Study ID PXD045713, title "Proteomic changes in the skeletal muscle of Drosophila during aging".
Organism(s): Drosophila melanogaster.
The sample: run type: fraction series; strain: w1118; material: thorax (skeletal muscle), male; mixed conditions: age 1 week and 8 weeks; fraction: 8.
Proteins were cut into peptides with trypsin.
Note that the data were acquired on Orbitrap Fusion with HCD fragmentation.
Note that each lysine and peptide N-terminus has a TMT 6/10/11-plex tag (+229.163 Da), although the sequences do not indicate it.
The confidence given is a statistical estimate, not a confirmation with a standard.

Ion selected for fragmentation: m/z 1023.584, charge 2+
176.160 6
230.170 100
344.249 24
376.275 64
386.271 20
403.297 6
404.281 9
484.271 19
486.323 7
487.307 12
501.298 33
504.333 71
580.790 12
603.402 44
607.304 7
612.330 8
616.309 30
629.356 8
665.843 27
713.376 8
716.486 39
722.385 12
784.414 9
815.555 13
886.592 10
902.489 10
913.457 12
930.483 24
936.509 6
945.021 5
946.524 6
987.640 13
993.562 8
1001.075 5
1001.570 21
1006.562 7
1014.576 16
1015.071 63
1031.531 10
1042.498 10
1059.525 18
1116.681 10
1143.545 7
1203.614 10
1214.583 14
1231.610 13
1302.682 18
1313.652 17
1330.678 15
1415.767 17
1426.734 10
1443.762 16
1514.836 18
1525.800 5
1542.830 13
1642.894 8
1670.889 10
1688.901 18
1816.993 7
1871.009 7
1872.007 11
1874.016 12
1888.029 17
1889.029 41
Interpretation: RDQTAEETAVLVQK [0.99]
Explained intensity: 81%; Bonds covered: 11 of 13; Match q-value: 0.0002; Precursor neutral mass: 2045.153 Da; Residues the ladder does not order: T4-E6
Interpreted peaks:
176.160 6 ?
230.170 100 tag ion
344.249 24 ?
376.275 64 y_1
386.271 20 b_1
403.297 6 ?
404.281 9 ?
484.271 19 b_2-NH3
486.323 7 y_2-H2O
487.307 12 y_2-NH3
501.298 33 b_2
504.333 71 y_2
580.790 12 b_8 2+
603.402 44 y_3
607.304 7 b_9-H2O 2+
612.330 8 b_3-NH3
616.309 30 b_9 2+
629.356 8 b_3
665.843 27 b_10 2+
713.376 8 b_4-NH3
716.486 39 y_4
722.385 12 b_11 2+
784.414 9 b_5-NH3
815.555 13 y_5
886.592 10 y_6
902.489 10 a_6
913.457 12 b_6-NH3
930.483 24 b_6
936.509 6 ?
945.021 5 ?
946.524 6 ?
987.640 13 y_7
993.562 8 ?
1001.075 5 ?
1001.570 21 ?
1006.562 7 ?
1014.576 16 precursor-H2O 2+
1015.071 63 precursor-NH3 2+
1031.531 10 a_7
1042.498 10 b_7-NH3
1059.525 18 b_7
1116.681 10 y_8
1143.545 7 b_8-NH3
1203.614 10 a_9
1214.583 14 b_9-NH3
1231.610 13 b_9
1302.682 18 a_10
1313.652 17 b_10-NH3
1330.678 15 b_10
1415.767 17 a_11
1426.734 10 b_11-NH3
1443.762 16 b_11
1514.836 18 a_12
1525.800 5 b_12-NH3
1542.830 13 b_12
1642.894 8 y_13-H2O
1670.889 10 b_13
1688.901 18 ?
1816.993 7 ?
1871.009 7 ?
1872.007 11 ?
1874.016 12 ?
1888.029 17 ?
1889.029 41 ?